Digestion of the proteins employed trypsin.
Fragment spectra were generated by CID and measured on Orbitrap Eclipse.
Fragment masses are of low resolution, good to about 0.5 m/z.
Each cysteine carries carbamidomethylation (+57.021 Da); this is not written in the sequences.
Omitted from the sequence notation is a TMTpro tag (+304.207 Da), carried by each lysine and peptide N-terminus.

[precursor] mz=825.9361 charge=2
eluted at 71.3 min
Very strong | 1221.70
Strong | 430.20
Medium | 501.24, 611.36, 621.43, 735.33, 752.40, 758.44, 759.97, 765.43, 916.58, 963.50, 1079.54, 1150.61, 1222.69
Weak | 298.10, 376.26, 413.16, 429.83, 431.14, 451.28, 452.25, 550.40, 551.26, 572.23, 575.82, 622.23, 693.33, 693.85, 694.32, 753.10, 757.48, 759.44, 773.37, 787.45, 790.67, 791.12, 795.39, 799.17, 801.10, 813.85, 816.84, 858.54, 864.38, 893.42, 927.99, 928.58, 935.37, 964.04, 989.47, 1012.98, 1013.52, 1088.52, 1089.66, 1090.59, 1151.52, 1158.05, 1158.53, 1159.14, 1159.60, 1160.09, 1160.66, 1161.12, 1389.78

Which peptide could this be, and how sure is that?
  AQVLAEYAAPAEN: 0.99

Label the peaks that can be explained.
- y4, 430.20
- y5, 501.24
- y6, 572.23
- y7, 735.33
- b1, 376.26
- b5, 787.45
- b6, 916.58
- b7, 1079.54
- b8, 1150.61
- b9, 1221.70
- b11, 1389.78
- y4-NH3, 413.16
- y4+i, 431.14
- b8+i, 1151.52
- b9+i, 1222.69

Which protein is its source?
Phospholipid-binding protein (KY5_1697, A0A291Q5F3), residues 167 to 179.